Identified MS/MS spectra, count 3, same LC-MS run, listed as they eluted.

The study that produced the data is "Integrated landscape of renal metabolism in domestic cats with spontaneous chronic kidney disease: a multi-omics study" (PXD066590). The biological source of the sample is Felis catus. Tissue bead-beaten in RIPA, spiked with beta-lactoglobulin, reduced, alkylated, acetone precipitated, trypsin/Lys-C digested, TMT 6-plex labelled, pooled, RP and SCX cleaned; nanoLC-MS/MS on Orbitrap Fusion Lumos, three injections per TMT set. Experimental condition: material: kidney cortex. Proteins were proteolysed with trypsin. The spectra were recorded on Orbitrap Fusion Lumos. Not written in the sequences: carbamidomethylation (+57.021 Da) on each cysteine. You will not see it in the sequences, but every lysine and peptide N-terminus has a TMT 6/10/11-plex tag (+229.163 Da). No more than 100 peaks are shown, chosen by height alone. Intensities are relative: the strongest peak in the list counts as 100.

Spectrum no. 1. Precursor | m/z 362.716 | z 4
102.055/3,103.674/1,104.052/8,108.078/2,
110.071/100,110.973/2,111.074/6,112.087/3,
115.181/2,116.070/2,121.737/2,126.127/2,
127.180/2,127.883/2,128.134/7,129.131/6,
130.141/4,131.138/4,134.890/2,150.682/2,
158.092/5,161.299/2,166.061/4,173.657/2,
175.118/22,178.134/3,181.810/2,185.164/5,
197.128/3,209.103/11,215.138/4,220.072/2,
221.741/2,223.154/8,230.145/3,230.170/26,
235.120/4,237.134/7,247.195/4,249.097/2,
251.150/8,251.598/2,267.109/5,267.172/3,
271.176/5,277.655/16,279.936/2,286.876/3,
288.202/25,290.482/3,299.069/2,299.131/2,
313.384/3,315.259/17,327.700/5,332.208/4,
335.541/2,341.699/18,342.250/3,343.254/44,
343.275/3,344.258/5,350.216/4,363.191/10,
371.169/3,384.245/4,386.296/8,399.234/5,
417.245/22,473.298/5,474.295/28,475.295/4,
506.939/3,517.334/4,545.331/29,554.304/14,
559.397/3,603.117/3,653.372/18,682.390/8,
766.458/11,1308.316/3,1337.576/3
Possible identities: {"IMAHLVHELR": "99%"}
Marked peaks: 175.12 y1; 288.20 y2; 417.25 y3; 554.30 y4; 277.66 y4++; 653.37 y5; 766.46 y6; 343.25 b1; 474.30 b2; 545.33 b3; 682.39 b4; 341.70 b4++; 158.09 y1-NH3; 271.18 y2-NH3; 399.23 y3-H2O; 315.26 a1; 517.33 a3; 209.10 internal AH; 223.15 internal HL-CO; 237.13 internal VH; 249.10 internal HE-H2O; 251.15 internal HL; 267.11 internal HE; 350.22 internal HLV; 102.06 immonium E; 104.05 immonium M; 110.07 immonium H; 112.09 immonium R-NH3; 230.17 intact tag; 126.13 tag reporter; 128.13 tag reporter; 129.13 tag reporter; 130.14 tag reporter; 131.14 tag reporter; 111.07 immonium H isotope; 344.26 b1 isotope; 475.30 b2 isotope

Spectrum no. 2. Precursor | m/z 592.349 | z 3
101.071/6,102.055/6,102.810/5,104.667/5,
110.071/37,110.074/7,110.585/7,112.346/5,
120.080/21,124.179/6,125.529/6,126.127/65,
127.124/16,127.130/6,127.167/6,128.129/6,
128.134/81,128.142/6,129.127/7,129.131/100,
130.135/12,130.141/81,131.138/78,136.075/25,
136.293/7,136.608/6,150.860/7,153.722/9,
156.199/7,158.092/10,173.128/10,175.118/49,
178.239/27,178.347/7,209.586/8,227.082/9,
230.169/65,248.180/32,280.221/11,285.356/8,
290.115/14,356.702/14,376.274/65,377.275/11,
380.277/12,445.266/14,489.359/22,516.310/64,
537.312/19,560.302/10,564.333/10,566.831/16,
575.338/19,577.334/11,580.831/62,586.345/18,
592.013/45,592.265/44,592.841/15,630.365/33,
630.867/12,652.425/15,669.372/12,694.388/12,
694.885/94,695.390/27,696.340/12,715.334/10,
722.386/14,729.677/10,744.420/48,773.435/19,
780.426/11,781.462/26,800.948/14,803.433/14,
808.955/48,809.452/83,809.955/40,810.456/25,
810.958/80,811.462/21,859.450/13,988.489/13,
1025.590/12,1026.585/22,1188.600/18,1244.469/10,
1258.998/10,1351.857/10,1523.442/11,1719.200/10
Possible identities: {"KSLEDEVEVLR": "99%"}
Marked peaks: 175.12 y1; 516.31 y4; 744.42 y6; 859.45 y7; 988.49 y8; 1188.60 y10; 580.83 b6++; 630.37 b7++; 694.89 b8++; 800.95 b10++; 158.09 y1-NH3; 586.35 parent-H2O+++; 102.06 immonium E; 230.17 intact tag; 126.13 tag reporter; 127.12 tag reporter; 127.13 tag reporter; 128.13 tag reporter; 128.13 tag reporter; 128.14 tag reporter; 129.13 tag reporter; 129.13 tag reporter; 130.14 tag reporter; 130.14 tag reporter; 131.14 tag reporter; 630.87 b7++ isotope; 695.39 b8++ isotope

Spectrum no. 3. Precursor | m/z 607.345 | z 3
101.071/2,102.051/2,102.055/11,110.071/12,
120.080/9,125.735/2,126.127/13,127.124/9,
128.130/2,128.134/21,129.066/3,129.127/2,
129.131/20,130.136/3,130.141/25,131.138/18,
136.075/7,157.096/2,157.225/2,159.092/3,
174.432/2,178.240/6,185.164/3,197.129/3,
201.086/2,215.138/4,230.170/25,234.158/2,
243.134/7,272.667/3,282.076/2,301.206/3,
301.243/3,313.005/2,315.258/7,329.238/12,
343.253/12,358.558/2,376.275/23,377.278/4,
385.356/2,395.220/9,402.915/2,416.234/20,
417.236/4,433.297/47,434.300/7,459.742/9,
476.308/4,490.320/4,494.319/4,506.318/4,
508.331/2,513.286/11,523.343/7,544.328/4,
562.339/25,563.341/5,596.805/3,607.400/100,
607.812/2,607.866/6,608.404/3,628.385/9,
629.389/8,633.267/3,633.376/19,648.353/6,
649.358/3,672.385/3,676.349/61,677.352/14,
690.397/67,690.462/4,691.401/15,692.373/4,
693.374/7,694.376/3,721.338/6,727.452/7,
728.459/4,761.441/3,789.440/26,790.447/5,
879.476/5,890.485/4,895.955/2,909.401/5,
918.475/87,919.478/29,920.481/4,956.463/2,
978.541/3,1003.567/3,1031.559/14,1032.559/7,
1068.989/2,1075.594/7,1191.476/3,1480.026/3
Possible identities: {"ADPYIEIVGAEGK": "99%"}
Marked peaks: 376.28 y1; 433.30 y2; 562.34 y3; 633.38 y4; 690.40 y5; 301.21 b1; 416.23 b2; 513.29 b3; 676.35 b4; 789.44 b5; 918.48 b6; 1031.56 b7; 544.33 y3-H2O; 272.67 y3-H2O++; 672.39 y5-H2O; 648.35 a4; 761.44 a5; 890.49 a6; 1003.57 a7; 101.07 internal GA-CO; 129.07 internal GA; 157.10 internal VG; 201.09 internal AE; 215.14 internal IE-CO; 243.13 internal IE; 102.06 immonium E; 136.08 immonium Y; 230.17 intact tag; 126.13 tag reporter; 127.12 tag reporter; 128.13 tag reporter; 128.13 tag reporter; 129.13 tag reporter; 129.13 tag reporter; 130.14 tag reporter; 130.14 tag reporter; 131.14 tag reporter; 377.28 y1 isotope; 417.24 b2 isotope; 434.30 y2 isotope; 563.34 y3 isotope; 649.36 a4 isotope; 677.35 b4 isotope; 691.40 y5 isotope; 790.45 b5 isotope; 919.48 b6 isotope; 920.48 b6 2nd isotope; 1032.56 b7 isotope